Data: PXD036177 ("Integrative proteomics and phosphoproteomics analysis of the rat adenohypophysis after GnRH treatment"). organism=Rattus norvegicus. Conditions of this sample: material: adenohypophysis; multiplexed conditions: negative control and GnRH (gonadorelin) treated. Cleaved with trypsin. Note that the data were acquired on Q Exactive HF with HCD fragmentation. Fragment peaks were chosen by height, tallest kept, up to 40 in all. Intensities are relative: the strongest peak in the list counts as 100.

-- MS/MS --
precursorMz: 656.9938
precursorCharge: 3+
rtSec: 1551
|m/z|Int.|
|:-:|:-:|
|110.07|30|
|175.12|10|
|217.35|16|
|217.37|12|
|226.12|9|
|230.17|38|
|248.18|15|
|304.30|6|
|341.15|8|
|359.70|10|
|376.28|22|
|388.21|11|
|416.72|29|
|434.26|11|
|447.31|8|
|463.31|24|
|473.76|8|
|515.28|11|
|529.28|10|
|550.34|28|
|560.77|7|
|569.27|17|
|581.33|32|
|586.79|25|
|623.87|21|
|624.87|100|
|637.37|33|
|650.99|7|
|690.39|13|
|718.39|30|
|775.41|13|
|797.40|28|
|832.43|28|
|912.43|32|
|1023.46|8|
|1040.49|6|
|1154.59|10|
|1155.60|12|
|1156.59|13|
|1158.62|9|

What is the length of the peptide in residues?
Residue count: 14.

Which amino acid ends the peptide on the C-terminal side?
Residue: lysine (K).

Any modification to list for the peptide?
Yes. To be listed: a TMT 6/10/11-plex tag on the N-terminus, carbamidomethylation on C10 and a TMT 6/10/11-plex tag on K14.

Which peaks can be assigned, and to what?
376.28 y1+ +K[+229.1629], 463.31 y2+ +S, 550.34 y3+ +S, 637.37 y4+ +S, 797.40 y5+ +C[+57.0215], 912.43 y6+ +D, 1040.49 y7+ +Q, 569.27 y8++ +P, 434.26 b2+ +[+229.1629]-GF, 581.33 b3+ +F, 718.39 b4+ +H, 359.70 b4++, 775.41 b5+ +G, 388.21 b5++, 832.43 b6+ +G, 416.72 b6++, 529.28 b8++ +PQ, 586.79 b9++ +D, 1023.46 y7-NH3+, 560.77 y8-NH3++, 690.39 a4+, 650.99 parent-H2O+++, 226.12 PQ internal, 341.15 PQD internal, 110.07 H immonium, 230.17 intact tag

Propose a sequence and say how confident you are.
[+229.1629]-GFFHGGPQDC[+57.0215]SSSK[+229.1629]
Estimated confidence: confident

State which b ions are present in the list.
b2, b3, b4, b5, b6, b8 and b9.

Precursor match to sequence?
From the calculated m/z, 656.9928, an error of +1.5 ppm follows.

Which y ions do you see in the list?
y1, y2, y3, y4, y5, y6, y7 and y8.

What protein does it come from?
Receptor-interacting serine/threonine-protein kinase 2 (Ripk2, A6IIB5), residues 370 to 383.